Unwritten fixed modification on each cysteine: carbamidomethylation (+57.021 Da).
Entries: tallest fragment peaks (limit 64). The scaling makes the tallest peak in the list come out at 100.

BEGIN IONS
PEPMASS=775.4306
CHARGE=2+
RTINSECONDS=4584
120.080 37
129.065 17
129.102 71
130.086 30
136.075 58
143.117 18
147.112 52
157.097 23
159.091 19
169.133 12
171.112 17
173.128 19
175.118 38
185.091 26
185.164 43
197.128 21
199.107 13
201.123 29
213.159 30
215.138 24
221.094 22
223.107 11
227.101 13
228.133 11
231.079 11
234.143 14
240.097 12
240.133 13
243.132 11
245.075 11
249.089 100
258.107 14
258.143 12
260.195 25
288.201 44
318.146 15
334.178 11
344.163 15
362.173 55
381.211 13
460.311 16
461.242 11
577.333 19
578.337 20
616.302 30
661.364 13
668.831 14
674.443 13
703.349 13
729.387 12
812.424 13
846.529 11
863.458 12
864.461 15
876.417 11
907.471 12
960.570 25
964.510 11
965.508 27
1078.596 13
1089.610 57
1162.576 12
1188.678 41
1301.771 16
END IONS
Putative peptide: M(ox)TLVENTATLTVLK
Chance of being right: 99%
Chemical formula: C67H120N16O23S
Precursor error: +2.2 ppm
Intensity explained: 42%
Backbone bonds with an ion: 9 of 13
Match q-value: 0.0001
From protein: Titin (Ttn, A2ASS6)
Position in protein: 8148-8161
Organism: Mus musculus
Measured neutral mass: 1548.847 Da
Annotated peaks:
147.112: y1
260.195: y2
460.311: y4
674.443: y6
846.529: y8
960.570: y9
1089.610: y10
1188.678: y11
1301.771: y12
249.089: b2
362.173: b3
461.242: b4
876.417: b8
129.102: y1-18
130.086: y1-17
185.091: b2-64
231.079: b2-18
344.163: b3-18
221.094: a2
334.178: a3
Looks chimeric with: VLEQLTGQTPVFSK [z=2] - b2 213.159, y2 234.143, y3 381.211, y5 577.333, y8 863.458, y9 964.510

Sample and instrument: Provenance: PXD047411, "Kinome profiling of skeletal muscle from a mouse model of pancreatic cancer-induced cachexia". Taxonomy: Mus musculus. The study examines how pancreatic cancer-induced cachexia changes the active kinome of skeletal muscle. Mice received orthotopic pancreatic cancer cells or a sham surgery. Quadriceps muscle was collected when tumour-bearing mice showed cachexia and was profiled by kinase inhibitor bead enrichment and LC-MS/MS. For digestion, trypsin was used. The instrument in this experiment was Q Exactive HF; ions were fragmented by HCD.